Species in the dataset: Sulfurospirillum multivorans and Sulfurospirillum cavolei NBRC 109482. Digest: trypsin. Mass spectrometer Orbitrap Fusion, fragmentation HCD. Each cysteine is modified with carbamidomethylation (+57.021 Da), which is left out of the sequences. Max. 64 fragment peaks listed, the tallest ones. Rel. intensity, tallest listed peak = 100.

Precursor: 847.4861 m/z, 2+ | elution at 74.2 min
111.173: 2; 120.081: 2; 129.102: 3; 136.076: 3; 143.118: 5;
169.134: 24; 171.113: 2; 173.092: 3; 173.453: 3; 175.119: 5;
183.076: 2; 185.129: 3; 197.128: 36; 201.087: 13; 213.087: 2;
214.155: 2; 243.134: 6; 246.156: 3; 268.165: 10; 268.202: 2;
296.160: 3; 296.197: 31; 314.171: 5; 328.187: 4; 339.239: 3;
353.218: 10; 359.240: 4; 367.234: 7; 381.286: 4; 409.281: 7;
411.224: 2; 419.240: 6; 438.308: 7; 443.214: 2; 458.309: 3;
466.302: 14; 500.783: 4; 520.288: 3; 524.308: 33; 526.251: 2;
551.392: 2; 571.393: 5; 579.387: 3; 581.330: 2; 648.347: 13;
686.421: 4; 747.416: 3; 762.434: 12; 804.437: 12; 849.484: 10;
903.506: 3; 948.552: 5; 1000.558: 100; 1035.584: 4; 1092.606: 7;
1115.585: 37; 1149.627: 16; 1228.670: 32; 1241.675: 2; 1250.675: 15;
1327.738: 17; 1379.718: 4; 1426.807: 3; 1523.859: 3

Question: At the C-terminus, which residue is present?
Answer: That is arginine (R).

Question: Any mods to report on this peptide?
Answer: No, none.

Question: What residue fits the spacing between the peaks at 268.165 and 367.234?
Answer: The spacing of 99.069 matches valine (V), whose residue mass is 99.068.

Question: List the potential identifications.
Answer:
1) GIPVVLDPVGVGATPFR [0.99]

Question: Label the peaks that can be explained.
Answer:
175.12: y1
419.24: y3
520.29: y4
648.35: y6
747.42: y7
804.44: y8
903.51: y9
1000.56: y10
500.78: y10 2+
1115.59: y11
1228.67: y12
1327.74: y13
1426.81: y14
1523.86: y15
762.43: y15 2+
171.11: b2
268.17: b3
367.23: b4
466.30: b5
579.39: b6
143.12: a2
339.24: a4
438.31: a5
551.39: a6
169.13: internal PV-CO
173.09: internal AT
197.13: internal PV
213.09: internal DP
296.20: internal PVV
328.19: internal VLD
353.22: internal PVGV
409.28: internal IPVV
524.31: internal PVVLD
120.08: imm F
Another precursor seems to contribute: EALETGGSVYDIVLAR, 2+, precursor 846.95. Ions: b2 201.09, y2 246.16, b3 314.17, y3 359.24, b4 443.21, y4 458.31, y5 571.39, y6 686.42, y7 849.48, y8 948.55, y9 1035.58, y10 1092.61, y11 1149.63, y12 1250.68, y13 1379.72